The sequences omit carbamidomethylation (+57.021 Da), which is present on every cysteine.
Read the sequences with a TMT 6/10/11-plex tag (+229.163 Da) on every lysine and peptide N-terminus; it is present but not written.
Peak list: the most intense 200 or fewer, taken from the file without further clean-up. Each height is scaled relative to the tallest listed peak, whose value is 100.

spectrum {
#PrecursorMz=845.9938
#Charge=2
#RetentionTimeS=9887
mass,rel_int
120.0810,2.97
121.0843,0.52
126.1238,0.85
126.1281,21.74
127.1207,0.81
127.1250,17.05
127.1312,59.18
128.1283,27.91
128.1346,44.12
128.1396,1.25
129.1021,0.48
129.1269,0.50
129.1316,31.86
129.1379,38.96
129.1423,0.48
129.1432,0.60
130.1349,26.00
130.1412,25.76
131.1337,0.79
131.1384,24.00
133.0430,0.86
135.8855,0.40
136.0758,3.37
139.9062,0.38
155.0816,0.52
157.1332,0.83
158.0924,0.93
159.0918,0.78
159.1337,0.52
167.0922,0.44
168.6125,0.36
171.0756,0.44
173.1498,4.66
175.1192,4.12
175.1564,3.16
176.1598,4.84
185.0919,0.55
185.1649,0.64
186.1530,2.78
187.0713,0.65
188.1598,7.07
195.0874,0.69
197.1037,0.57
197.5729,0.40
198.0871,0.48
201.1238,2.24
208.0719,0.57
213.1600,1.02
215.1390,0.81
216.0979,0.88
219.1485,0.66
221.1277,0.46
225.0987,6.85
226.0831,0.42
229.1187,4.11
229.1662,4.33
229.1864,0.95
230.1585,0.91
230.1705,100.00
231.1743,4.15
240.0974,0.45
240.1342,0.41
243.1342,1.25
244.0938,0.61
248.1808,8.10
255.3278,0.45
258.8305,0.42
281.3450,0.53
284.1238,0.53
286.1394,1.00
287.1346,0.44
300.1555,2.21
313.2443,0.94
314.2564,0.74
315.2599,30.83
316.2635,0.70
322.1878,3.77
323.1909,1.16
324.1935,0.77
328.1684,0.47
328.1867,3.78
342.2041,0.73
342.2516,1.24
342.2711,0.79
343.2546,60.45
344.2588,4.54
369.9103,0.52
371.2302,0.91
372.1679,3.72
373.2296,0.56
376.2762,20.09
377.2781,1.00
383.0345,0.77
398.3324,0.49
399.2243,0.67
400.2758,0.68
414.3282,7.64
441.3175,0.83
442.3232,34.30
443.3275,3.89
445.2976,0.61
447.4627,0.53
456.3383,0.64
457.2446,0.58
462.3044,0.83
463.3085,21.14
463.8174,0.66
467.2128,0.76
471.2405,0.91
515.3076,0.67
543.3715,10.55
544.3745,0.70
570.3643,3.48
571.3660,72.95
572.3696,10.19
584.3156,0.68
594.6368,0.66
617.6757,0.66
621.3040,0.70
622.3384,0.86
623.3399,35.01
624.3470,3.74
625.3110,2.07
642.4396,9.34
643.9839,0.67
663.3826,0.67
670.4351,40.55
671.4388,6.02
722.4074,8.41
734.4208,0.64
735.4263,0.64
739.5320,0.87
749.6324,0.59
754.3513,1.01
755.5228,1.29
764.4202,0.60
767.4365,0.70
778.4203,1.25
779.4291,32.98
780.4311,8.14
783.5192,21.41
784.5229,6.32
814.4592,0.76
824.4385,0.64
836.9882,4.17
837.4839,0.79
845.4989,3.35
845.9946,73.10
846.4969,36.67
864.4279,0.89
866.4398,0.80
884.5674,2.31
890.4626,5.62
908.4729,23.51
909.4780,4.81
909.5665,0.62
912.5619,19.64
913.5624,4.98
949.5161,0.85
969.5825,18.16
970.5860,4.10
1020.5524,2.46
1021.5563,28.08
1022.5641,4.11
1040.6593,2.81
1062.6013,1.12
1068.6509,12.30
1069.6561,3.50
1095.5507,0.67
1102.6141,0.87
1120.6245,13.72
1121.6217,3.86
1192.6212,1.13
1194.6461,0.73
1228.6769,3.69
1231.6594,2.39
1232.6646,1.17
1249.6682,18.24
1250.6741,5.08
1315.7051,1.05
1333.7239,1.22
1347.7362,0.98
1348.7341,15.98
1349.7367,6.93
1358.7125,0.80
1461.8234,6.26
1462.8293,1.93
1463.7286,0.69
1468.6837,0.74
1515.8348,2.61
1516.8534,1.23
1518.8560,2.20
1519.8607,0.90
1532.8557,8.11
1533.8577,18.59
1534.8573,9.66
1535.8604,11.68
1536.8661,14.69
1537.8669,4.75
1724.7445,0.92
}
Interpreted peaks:
230.1705 intact tag
845.9946 parent^2+
571.3660 b3
343.2546 b1
127.1312 reporter
128.1346 reporter
670.4351 b4
129.1379 reporter
846.4969 parent^2+ M+1
623.3399 y3
442.3232 b2
779.4291 y5
129.1316 reporter
315.2599 a1
1021.5563 y7
128.1283 reporter
130.1349 reporter
130.1412 reporter
131.1384 reporter
908.4729 y6
126.1281 reporter
783.5192 b5
463.3085 y2
376.2762 y1
912.5619 b6
1249.6682 y9
969.5825 b7
127.1250 reporter
1348.7341 y10
1120.6245 y8
1068.6509 b8
543.3715 a3
572.3696 b3 M+1
642.4396 a4
722.4074 y4
780.4311 y5 M+1
414.3282 a2
1349.7367 y10 M+1
784.5229 b5 M+1
671.4388 b4 M+1
890.4626 y6-H2O
1250.6741 y9 M+1
913.5624 b6 M+1
909.4780 y6 M+1
344.2588 b1 M+1
836.9882 parent-H2O^2+
231.1743 intact tag M+1
1022.5641 y7 M+1
229.1187 internal-VE
970.5860 b7 M+1
443.3275 b2 M+1
1121.6217 y8 M+1
328.1867 internal-VEV
624.3470 y3 M+1
1228.6769 b9
1069.6561 b8 M+1
1040.6593 a8
1231.6594 y9-H2O
884.5674 a6
201.1238 internal-VE-CO
300.1555 internal-LEG
755.5228 a5
243.1342 internal-LE
128.1396 reporter
1232.6646 y9-H2O M+1
1315.7051 b10
213.1600 internal-VL
377.2781 y1 M+1
286.1394 internal-EGV
1102.6141 y8-H2O
133.0430 immonium C(cam)
126.1238 reporter
215.1390 internal-LE-CO
127.1207 reporter
837.4839 parent-H2O^2+ M+1
131.1337 reporter
324.1935 internal-EVL-H2O
342.2041 internal-EVL
544.3745 a3 M+1
316.2635 a1 M+1
399.2243 internal-VLEG
187.0713 internal-EG
185.1649 internal-VL-CO
445.2976 y2-H2O
129.1432 reporter
129.1269 reporter
129.1423 reporter
Proposed sequence: LVEVLEGVCSK 0.99
Mods: only the fixed ones | Elemental formula: C69[13C]8H133N15[15N]2O22S | Calculated monoisotopic mass: 1689.9741 Da | Intensity explained: 85% | From protein: Protein disulfide isomerase CRELD1 (CRELD1, Q96HD1) | Position in protein: 90-100 | Order not shown by the fragments: none

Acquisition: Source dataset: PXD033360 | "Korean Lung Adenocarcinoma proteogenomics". Sample source (organism): Homo sapiens. Sample conditions: material: lung tissue; clinical group: never-smoker lung adenocarcinoma without EGFR or ALK alteration; extract: tryptic peptides, high-pH reversed-phase fraction, global proteome; fraction: 11. The proteins were cleaved with trypsin. The peptide ions were fragmented by HCD; the mass spectrometer was Q Exactive.